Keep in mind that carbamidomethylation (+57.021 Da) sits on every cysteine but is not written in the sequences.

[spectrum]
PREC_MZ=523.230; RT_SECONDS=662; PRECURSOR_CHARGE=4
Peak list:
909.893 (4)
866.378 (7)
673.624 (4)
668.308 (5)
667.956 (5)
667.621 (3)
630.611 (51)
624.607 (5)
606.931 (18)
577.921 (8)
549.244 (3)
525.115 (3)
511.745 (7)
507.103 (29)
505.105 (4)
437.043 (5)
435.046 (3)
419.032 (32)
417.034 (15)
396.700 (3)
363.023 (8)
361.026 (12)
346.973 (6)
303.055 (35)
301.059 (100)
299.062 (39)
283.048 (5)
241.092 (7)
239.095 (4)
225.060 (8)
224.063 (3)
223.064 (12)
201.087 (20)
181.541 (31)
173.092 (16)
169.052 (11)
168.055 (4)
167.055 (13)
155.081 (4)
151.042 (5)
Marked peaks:
y6²⁺: 396.700
y8²⁺: 511.745
y11²⁺: 668.308
y15²⁺: 866.378
y15³⁺: 577.921
y16²⁺: 909.893
y16³⁺: 606.931
y17³⁺: 630.611
y18³⁺: 673.624
b2: 201.087
a2: 173.092
Suggested sequence: AEASSGDHPTDTEMKEEQK, probability 0.90
PTMs: none
Molecular formula: C83H132N24O37S
Theoretical neutral mass: 2088.8906 Da
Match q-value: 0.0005
Protein match: Peptidyl-prolyl cis-trans isomerase FKBP4 (FKBP4, Q02790)
Taxon: Homo sapiens

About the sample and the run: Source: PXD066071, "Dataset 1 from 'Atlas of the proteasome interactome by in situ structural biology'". Taxon: Homo sapiens. Sample details: treatment: in situ SDA crosslinking with UV; fraction: SEC fraction 8. Proteins were digested with trypsin. The experiment used Orbitrap Eclipse as its mass spectrometer.